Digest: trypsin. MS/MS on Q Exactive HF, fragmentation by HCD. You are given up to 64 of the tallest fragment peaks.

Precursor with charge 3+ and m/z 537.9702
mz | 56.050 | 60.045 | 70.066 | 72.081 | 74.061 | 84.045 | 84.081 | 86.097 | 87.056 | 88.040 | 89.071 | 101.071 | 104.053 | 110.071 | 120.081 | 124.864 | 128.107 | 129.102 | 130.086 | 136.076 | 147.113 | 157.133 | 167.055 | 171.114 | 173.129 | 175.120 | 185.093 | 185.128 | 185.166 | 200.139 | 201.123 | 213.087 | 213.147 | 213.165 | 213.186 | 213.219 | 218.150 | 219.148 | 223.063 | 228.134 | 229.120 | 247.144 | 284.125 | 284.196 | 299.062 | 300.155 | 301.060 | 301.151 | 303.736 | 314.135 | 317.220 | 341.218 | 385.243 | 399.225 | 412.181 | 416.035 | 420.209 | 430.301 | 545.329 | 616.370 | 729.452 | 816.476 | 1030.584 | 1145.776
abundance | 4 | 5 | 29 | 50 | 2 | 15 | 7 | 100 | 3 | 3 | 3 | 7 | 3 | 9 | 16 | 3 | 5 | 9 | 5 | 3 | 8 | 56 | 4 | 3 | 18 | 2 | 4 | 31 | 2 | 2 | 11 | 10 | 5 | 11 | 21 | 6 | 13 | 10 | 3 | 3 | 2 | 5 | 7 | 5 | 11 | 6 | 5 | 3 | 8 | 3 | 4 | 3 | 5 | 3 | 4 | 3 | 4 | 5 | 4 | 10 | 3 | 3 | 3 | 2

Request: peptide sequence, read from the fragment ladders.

The neutral mass calculated from the precursor m/z 537.9702 and charge 3+ is 1610.889 Da.

y series, C-terminal end first, starting from the mass of water plus a proton (19.018):
y1 147.113: +128.095 = K
y2 218.150: +71.037 = A
y3 317.220: +99.070 = V
y4 430.301: +113.081 = L/I
y5 545.329: +115.028 = D
y6 616.370: +71.041 = A
y7 729.452: +113.082 = L/I
y8 816.476: +87.024 = S
MH+ exceeds the last y ion by 795.42, corresponding to a gap, not read here

The b ions, taken from the N-terminus, build up from a proton (1.007):
b2 185.128: +184.121 = a gap consistent with A + L/I
b3 284.196: +99.068 = V
b4 385.243: +101.047 = T

b 385.243 plus y 816.476 differs from the neutral mass plus two protons by 411.18 = a gap, not read here

Combined: <184.121>VT<411.18>SLADLVAK. These steps give only the mass of each gap. Each L may be isoleucine.

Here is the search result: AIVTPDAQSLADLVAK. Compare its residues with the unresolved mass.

184.121 = AI (calculated 184.121)
411.18 = PDAQ (calculated 411.175)
Whole peptide: calculated 1610.888 Da, measured 1610.889.

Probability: 0.99
Fragment annotation: imm S 60.045, imm P 70.066, imm V 72.081, y1^2 74.061, imm Q-NH3 84.045, imm K-NH3 84.081, imm L/I 86.097, imm D 88.040, imm Q 101.071, y1-H2O 129.102, y1-NH3 130.086, y1 147.113, a2 157.133, VA internal 171.114, PD-CO internal 185.093, b2 185.128, y2-H2O 200.139, y2-NH3 201.123, PD internal 213.087, y2 218.150, DL internal 229.120, PDA internal 284.125, b3 284.196, LAD internal 300.155, TPD internal 314.135, y3 317.220, b4 385.243, ADLV internal 399.225, PDAQ internal 412.181, y4 430.301, y5 545.329, y6 616.370, y7 729.452, y8 816.476